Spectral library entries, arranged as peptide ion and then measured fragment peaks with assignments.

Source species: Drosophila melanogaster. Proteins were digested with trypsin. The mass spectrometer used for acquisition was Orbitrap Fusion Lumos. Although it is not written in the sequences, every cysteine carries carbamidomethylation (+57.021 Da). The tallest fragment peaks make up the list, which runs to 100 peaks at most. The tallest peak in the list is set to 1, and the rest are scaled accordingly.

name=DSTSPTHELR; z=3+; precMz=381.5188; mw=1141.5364
ProductMz height label
110.07 0.10 imm. H
116.07 0.05
116.59 0.04
118.43 0.04
129.10 0.17
130.05 0.10
136.07 0.37
141.07 0.07
147.11 0.09
148.67 0.05
157.06 0.05
157.10 0.08
161.09 0.15
171.11 0.08
171.76 0.06
173.13 0.07
175.07 0.27 a2
175.12 0.26 y1
194.69 0.06
199.18 0.09
201.12 0.41
215.14 0.08
244.17 0.08
249.16 0.12
276.17 0.11
277.66 0.17 y4^2
288.20 0.16 y2
319.17 0.10 y5-18^2
328.18 0.21 y5^2
331.16 0.11
364.18 0.08
372.22 0.14
405.21 0.10
417.24 0.15 y3
420.22 0.20 y7^2
516.23 0.09
534.26 0.52
554.31 0.40 y4
575.31 0.16
630.00 0.11
648.34 0.15
650.31 0.14
655.35 0.53 y5
662.33 0.23
752.40 1.00 y6
753.41 0.18
1022.17 0.13
//
Match probability: 0.99

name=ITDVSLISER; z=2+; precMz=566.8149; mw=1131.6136
ProductMz height label
120.08 0.14
175.12 0.07 y1
178.18 0.10
187.14 0.21 a2
199.18 0.07
215.14 0.16 b2
312.16 0.10 b3-18
330.17 0.17 b3
350.46 0.08
391.19 0.08 y3
459.22 0.08
504.28 0.10 y4
577.29 0.12
617.36 0.12 y5
678.35 0.12
704.40 0.77 y6
803.47 0.34 y7
918.48 1.00 y8
1019.53 0.38 y9
//
Match probability: 0.99

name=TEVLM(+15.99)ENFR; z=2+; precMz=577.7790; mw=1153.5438
ProductMz height label
113.97 0.02
120.08 0.05 imm. F
123.97 0.03
127.09 0.08
129.10 0.11
136.08 0.02
143.12 0.03
185.09 0.06
185.17 0.06 internal VL-28
203.11 0.39 a2
205.68 0.03
213.09 0.05 b2-18
213.16 0.05 internal VL
226.16 0.06
231.10 0.71 b2
231.15 0.06
233.13 0.08
239.10 0.04
261.13 0.08 internal LM(+15.99)
295.92 0.04
330.17 0.22 b3
355.07 0.13
356.66 0.07 y5^2
413.71 0.03
443.27 0.05
462.74 0.05 y7^2
483.75 0.05
484.24 0.08
492.75 0.11
565.28 0.21 y4
566.28 0.07
648.32 0.23 y5-64
689.30 0.06
711.14 0.30
712.32 0.53 y5
713.33 0.16
724.37 0.36
761.40 0.53 y6-64
825.40 1.00 y6
860.48 0.46 y7-64
902.51 0.17
924.47 0.89 y7
984.48 0.11
//
Match probability: 0.99